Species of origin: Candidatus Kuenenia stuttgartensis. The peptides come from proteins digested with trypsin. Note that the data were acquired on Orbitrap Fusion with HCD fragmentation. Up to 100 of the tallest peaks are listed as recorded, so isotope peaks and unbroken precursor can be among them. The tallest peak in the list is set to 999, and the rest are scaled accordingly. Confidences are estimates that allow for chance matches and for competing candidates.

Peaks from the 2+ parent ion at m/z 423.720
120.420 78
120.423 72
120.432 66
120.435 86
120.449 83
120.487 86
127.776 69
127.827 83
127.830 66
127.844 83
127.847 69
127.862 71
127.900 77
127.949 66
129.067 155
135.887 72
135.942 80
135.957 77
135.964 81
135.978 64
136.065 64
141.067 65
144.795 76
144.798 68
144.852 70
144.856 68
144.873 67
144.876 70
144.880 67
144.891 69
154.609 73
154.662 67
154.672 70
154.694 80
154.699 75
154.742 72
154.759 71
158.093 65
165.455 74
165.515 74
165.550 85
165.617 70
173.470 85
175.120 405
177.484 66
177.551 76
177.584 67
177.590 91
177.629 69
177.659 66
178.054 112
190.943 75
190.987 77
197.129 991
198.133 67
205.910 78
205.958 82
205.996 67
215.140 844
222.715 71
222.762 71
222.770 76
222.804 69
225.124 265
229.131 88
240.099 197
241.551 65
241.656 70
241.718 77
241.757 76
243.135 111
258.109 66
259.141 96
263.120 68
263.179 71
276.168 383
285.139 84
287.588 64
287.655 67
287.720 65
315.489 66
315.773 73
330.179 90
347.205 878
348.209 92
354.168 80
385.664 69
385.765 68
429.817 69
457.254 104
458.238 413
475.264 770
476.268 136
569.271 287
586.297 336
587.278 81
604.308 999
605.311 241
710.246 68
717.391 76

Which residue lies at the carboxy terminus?
Arginine, written R.

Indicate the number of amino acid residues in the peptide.
7 residues in total.

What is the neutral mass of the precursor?
By the relation M = (m/z − 1.00728) × 2, M is 845.425 Da.

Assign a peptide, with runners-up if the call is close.
ELEQATR, secure, 99%

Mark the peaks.
158.09  y1-NH3
175.12  y1
215.14  a2
225.12  b2-H2O
229.13  y4-H2O^2+
240.10  int EQ-H2O
243.14  b2
258.11  int EQ
259.14  y2-NH3
276.17  y2
330.18  y3-NH3
347.21  y3
348.21  y3 isotope
354.17  b3-H2O
457.25  y4-H2O
458.24  y4-NH3
475.26  y4
476.27  y4 isotope
586.30  y5-H2O
587.28  y5-NH3
604.31  y5
605.31  y5 isotope
717.39  y6

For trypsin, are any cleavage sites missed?
None were missed.

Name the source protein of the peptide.
CBS domain-containing protein (kuste3937, Q1Q3V8, Kuenenia stuttgartiensis), residues 304 to 310; number of other genes with the same peptide: 1.